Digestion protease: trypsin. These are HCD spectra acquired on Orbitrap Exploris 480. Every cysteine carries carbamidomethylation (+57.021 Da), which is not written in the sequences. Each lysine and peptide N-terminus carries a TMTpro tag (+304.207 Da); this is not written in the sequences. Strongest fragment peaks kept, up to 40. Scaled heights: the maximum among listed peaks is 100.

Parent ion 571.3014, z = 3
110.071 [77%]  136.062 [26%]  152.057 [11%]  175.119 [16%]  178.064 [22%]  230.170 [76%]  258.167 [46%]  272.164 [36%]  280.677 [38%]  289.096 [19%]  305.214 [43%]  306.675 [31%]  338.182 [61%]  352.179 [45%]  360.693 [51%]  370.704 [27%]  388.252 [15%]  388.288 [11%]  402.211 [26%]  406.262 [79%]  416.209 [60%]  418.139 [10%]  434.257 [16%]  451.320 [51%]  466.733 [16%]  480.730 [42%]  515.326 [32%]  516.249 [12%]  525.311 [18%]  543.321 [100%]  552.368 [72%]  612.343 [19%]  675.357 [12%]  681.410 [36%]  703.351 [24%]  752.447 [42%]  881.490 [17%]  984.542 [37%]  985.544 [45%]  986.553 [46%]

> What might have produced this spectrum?
THCQEAETK - 0.99

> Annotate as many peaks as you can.
110.071: H immonium, 272.164: b2 2+, 289.096: internal CQ, 305.214: whole tag, 352.179: b3 2+, 406.262: b1, 416.209: b4 2+, 418.139: internal CQE, 451.320: y1, 480.730: b5 2+, 515.326: a2, 516.249: b6 2+, 525.311: b2-H2O, 543.321: b2, 552.368: y2, 675.357: a3, 681.410: y3, 703.351: b3, 752.447: y4, 881.490: y5

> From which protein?
E3 ubiquitin-protein ligase RNF213 (RNF213, Q63HN8), residues 308 to 316.